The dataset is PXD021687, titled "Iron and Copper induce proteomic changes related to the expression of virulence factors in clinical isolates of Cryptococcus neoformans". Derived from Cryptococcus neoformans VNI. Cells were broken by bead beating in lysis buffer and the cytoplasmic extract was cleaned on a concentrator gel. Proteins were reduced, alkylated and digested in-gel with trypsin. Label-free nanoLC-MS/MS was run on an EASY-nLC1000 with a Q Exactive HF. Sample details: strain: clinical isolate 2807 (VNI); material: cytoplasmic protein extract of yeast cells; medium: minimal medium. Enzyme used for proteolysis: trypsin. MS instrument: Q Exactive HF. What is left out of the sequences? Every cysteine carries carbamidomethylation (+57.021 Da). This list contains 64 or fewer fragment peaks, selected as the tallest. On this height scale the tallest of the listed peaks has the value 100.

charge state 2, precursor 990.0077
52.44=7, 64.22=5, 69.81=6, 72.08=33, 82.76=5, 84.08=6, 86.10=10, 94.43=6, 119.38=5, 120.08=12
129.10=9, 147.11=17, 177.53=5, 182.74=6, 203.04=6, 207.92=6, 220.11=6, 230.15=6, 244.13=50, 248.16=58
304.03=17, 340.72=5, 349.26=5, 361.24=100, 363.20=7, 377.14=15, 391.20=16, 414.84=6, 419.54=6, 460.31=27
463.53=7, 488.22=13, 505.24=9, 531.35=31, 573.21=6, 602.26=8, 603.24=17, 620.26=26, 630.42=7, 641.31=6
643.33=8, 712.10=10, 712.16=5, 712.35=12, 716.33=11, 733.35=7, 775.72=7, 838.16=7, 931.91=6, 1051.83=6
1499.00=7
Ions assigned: y3 (361.24), y2 (248.16), b3 (244.13), imm. V (72.08), y5 (531.35), y4 (460.31), b6 (620.26), y1 (147.11), b6-17 (603.24), b4 (391.20), internal FND (377.14), b5-17 (488.22), imm. F (120.08), b7-17 (716.33), imm. L/I (86.10), y1-18 (129.10), b5 (505.24), b6-18 (602.26), a4 (363.20), y6 (630.42), b7 (733.35), y2-18 (230.15), imm. K-17 (84.08)
Match: SGVFNDLGSGSNVDVAVITK (99%)
Modifications: none; Chemical formula: C85H139N23O31; Precursor error: +0.1 ppm; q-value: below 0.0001; Stretches of unproven order: S1-V3, G8-D14